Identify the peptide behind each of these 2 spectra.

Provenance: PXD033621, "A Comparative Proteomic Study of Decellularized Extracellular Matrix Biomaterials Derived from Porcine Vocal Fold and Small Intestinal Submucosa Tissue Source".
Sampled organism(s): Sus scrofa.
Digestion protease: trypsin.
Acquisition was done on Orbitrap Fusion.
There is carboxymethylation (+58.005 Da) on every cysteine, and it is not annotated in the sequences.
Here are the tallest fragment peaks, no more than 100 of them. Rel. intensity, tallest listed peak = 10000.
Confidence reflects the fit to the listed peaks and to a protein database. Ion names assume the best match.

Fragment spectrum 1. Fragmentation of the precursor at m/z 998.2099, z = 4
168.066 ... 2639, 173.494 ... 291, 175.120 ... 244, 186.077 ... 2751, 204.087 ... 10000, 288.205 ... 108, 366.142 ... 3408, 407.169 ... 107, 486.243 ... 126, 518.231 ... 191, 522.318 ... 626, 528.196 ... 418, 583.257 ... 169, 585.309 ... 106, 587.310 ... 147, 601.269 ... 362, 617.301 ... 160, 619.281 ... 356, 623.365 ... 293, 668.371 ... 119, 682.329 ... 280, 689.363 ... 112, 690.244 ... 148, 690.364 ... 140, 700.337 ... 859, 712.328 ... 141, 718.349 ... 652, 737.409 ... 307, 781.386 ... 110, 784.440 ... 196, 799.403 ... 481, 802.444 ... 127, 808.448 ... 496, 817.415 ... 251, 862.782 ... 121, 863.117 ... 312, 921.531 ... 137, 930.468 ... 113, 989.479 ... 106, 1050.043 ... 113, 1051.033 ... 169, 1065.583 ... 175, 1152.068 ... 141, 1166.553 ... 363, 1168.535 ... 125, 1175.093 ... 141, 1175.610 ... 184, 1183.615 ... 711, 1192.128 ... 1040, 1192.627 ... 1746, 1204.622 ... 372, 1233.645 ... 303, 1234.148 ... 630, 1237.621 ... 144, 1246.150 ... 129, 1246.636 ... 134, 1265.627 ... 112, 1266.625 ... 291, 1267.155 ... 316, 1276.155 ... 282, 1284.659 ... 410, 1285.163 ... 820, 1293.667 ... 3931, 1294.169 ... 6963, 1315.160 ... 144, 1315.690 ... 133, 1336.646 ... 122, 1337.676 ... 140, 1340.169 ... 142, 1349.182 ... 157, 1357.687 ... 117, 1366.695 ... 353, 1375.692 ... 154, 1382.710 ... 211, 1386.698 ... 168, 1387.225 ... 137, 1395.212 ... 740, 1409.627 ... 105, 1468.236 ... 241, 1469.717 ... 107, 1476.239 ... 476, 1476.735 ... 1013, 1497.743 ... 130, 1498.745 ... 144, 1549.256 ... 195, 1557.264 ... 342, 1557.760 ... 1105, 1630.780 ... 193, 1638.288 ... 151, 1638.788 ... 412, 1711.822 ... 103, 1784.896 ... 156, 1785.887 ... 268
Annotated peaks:
| m/z | ion |
|---|---|
| 175.120 | y1 |
| 288.205 | y2 |
| 522.318 | y4 |
| 623.365 | y5 |
| 737.409 | y6 |
| 808.448 | y7 |
| 921.531 | y8 |
| 1065.583 | y10 |
| 689.363 | b7 |
| 802.444 | b8 |
| 1204.622 | b12 |
| 1375.692 | b14 |
| 585.309 | b6-NH3 |
| 784.440 | b8-H2O |
| 1357.687 | b14-H2O |
| 168.066 | ox HexNAc-2H2O |
| 186.077 | ox HexNAc-H2O |
| 204.087 | ox HexNAc |
| 366.142 | ox HexHexNAc |
| 528.196 | ox Hex2HexNAc |
| 862.782 | Y1+++ |
| 930.468 | Y2+++ |
| 1192.128 | Y0++ |
| 1293.667 | Y1++ |
| 1366.695 | Y1+Fuc++ |
| 1395.212 | Y2++ |
| 1468.236 | Y2+Fuc++ |
| 1476.239 | Y3++ |
| 1557.264 | Y4++ |
| 1638.288 | Y5++ |
| 863.117 | Y1+++ iso1 |
| 1192.627 | Y0++ iso1 |
| 1294.169 | Y1++ iso1 |
| 1476.735 | Y3++ iso1 |
| 1557.760 | Y4++ iso1 |
| 1638.788 | Y5++ iso1 |
ID: LGLGFNSISTVDN[Glycan:HexNAc4Hex4Fuc1]GSLANTPHLR 90%
PTMs: an N-glycan of composition HexNAc4Hex4Fuc1 on N13
Residues whose order the peaks leave open: L1-S7, S9-D12, P20-H21

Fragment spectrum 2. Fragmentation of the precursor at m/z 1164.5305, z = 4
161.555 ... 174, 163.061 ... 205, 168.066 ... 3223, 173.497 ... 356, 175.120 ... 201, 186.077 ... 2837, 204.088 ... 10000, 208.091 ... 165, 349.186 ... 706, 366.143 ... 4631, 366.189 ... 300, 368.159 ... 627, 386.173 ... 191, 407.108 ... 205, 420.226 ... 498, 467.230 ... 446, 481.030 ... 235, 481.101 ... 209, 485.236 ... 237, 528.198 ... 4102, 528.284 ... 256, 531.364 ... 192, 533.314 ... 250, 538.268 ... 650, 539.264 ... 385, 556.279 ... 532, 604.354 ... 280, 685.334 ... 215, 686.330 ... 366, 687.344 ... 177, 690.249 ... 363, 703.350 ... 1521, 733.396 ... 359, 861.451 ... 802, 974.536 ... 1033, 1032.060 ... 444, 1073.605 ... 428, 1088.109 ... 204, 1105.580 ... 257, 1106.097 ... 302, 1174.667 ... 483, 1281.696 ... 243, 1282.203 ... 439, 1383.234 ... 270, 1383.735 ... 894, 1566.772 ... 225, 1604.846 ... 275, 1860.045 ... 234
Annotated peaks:
| m/z | ion |
|---|---|
| 175.120 | y1 |
| 349.186 | y3 |
| 420.226 | y4 |
| 533.314 | y5 |
| 733.396 | y7 |
| 861.451 | y8 |
| 974.536 | y9 |
| 1073.605 | y10 |
| 1860.045 | y17 |
| 386.173 | b3 |
| 485.236 | b4 |
| 556.279 | b5 |
| 703.350 | b6 |
| 368.159 | b3-H2O |
| 467.230 | b4-H2O |
| 538.268 | b5-H2O |
| 685.334 | b6-H2O |
| 528.284 | a5 |
| 168.066 | ox HexNAc-2H2O |
| 186.077 | ox HexNAc-H2O |
| 204.088 | ox HexNAc |
| 366.143 | ox HexHexNAc |
| 528.198 | ox Hex2HexNAc |
| 1281.696 | Y0++ |
| 1383.234 | Y1++ |
| 1282.203 | Y0++ iso1 |
ID: EQQVAFPLTFNLTVIQEALASSR with an N-glycan of about 2093 Da, composition not settled 90%